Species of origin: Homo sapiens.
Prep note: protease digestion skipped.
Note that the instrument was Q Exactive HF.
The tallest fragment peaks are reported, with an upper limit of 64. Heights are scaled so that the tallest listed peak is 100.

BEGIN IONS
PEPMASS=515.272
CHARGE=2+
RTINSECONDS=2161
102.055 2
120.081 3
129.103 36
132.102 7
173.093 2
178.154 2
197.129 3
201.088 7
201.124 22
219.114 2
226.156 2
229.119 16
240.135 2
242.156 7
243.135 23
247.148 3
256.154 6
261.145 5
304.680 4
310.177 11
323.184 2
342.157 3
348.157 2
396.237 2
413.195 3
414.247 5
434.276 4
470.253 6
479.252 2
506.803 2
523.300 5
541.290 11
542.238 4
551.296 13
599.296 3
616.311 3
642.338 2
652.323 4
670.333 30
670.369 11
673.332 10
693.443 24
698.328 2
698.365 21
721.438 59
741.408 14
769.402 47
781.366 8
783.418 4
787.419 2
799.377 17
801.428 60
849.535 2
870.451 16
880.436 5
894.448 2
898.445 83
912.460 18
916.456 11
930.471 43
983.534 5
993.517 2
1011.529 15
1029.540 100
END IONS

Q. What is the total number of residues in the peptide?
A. 9 amino acid residues.

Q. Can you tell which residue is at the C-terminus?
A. That is leucine or isoleucine (L/I).

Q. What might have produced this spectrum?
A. VEKGHFAEL (confident)

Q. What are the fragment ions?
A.
102.06 → imm(E)
120.08 → imm(F)
132.10 → y1
173.09 → int(AE-CO)
201.09 → int(AE)
201.12 → a2
219.11 → int(FA)
229.12 → b2
243.14 → y2-H2O
261.15 → y2
323.18 → int(KGH)
342.16 → int(GHF)
348.16 → int(FAE)
413.20 → int(GHFA)
470.25 → int(KGHF)
479.25 → y4
523.30 → a5
551.30 → b5
616.31 → y5
670.37 → a6
673.33 → y6
698.37 → b6
741.41 → a7
769.40 → b7
783.42 → y7-H2O
801.43 → y7
870.45 → a8
880.44 → b8-H2O
898.45 → b8
912.46 → y8-H2O
930.47 → y8
1029.54 → precursor

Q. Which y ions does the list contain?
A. y1, y2, y4, y5, y6, y7 and y8.

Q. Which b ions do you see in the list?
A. b2, b5, b6, b7 and b8.